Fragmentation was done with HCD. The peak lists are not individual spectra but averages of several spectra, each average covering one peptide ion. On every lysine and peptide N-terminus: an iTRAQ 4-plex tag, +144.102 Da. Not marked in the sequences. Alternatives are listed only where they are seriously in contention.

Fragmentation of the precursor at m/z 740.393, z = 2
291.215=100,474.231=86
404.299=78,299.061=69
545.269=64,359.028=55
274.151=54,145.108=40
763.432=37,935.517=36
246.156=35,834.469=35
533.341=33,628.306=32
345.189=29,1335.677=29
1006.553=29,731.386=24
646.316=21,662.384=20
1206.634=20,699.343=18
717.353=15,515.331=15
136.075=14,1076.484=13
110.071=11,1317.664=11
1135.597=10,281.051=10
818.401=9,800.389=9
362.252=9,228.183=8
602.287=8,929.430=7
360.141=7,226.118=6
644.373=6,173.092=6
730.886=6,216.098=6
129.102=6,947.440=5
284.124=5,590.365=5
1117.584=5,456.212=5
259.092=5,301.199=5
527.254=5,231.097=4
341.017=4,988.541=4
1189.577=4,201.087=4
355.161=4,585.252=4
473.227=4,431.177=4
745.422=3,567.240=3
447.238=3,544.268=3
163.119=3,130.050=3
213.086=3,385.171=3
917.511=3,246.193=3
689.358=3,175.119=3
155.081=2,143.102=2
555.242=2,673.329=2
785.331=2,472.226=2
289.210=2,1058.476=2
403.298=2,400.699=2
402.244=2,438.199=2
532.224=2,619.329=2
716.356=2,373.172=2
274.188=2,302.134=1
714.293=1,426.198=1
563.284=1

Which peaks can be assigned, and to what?
whole tag 145.108; int AT-H2O 155.081; int AT 173.092; int AE 201.087; int TE-H2O 213.086; int TE 231.097; a1 246.156; int EE 259.092; b1 274.151; y1-NH3 274.188; int EAT-H2O 284.124; y1 291.215; int EAT 302.134; b2 345.189; int TEE 360.141; int AEAT 373.172; y2 404.299; int ATEE 431.177; int TEEL 473.227; b3 474.231; y3-H2O 515.331; b4-H2O 527.254; y3 533.341; b4 545.269; b5-H2O 628.306; y4-H2O 644.373; b5 646.316; y4 662.384; a6 689.358; b6-H2O 699.343; b6 717.353; precursor-H2O++ 731.386; y5-H2O 745.422; y5 763.432; b7-H2O 800.389; b7 818.401; y6 834.469; y7-H2O 917.511; b8-H2O 929.430; y7 935.517; b8 947.440; y8-H2O 988.541; y8 1006.553; b9-H2O 1058.476; b9 1076.484; y9-H2O 1117.584; y9 1135.597; b10 1189.577; y10 1206.634

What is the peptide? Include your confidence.
* EAEATATEELK - 0.99

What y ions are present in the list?
y1, y2, y3, y4, y5, y6, y7, y8, y9 and y10.